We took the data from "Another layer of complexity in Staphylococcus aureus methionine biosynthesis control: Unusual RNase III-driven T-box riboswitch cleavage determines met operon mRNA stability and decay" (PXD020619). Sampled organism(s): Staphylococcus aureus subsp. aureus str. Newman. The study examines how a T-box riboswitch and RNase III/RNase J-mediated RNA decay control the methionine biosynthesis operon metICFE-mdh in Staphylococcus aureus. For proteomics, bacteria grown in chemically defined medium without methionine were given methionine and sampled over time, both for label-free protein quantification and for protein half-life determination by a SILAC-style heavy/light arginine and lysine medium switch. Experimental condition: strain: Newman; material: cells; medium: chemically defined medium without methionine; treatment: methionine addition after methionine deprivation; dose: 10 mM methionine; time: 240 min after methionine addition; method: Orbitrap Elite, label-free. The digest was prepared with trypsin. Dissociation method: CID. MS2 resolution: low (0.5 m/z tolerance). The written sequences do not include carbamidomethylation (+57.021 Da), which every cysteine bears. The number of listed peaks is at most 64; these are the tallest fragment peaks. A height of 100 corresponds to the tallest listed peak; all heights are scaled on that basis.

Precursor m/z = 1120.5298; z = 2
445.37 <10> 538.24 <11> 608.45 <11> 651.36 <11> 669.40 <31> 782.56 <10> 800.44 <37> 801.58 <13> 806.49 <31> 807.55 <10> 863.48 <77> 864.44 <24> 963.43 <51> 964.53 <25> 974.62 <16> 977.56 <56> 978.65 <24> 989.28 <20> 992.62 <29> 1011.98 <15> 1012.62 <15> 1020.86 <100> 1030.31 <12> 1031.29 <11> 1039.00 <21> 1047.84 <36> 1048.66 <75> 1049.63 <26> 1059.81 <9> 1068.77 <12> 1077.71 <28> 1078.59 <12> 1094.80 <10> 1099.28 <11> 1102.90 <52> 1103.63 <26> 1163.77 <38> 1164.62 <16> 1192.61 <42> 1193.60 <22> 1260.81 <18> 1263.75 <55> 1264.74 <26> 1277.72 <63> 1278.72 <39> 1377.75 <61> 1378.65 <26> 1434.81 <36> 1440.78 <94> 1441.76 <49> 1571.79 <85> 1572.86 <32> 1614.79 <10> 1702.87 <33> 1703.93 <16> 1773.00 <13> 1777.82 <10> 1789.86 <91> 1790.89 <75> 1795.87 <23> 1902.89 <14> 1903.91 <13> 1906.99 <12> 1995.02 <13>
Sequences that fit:
1. VTHISMMYNDANGPTYQAVK: very strong
Modified residues: none; Chemical formula: C97H150N26O31S2; Monoisotopic mass: 2239.0402 Da; Mass error: +2.2 ppm; Cleavages seen: 16 of 19; Species: Staphylococcus aureus
Explained peaks: y4+ at 445.37; y5+ at 608.45; y7+ at 806.49; y8+ at 863.48; y9+ at 977.56; y10+ at 1048.66; y11+ at 1163.77; y12+ at 1277.72; y13+ at 1440.78; y14+ at 1571.79; y15+ at 1702.87; y16+ at 1789.86; y17+ at 1902.89; y18++ at 1020.86; b6+ at 669.40; b7+ at 800.44; b8+ at 963.43; b9+ at 1077.71; b10+ at 1192.61; b11+ at 1263.75; b12+ at 1377.75; b13+ at 1434.81; b16+ at 1795.87; b18+ at 1995.02; b19++ at 1047.84; b6-H2O+ at 651.36; b7-H2O+ at 782.56; b15-H2O+ at 1614.79; b16-H2O+ at 1777.82; b17-NH3+ at 1906.99; b7+ iso1 at 801.58; y7+ iso1 at 807.55; y8+ iso1 at 864.44; b8+ iso1 at 964.53; y9+ iso1 at 978.65; b9+ iso1 at 1078.59; y11+ iso1 at 1164.62; b10+ iso1 at 1193.60; b11+ iso1 at 1264.74; y12+ iso1 at 1278.72; b12+ iso1 at 1378.65; y13+ iso1 at 1441.76; y14+ iso1 at 1572.86; y15+ iso1 at 1703.93; y16+ iso1 at 1790.89; y17+ iso1 at 1903.91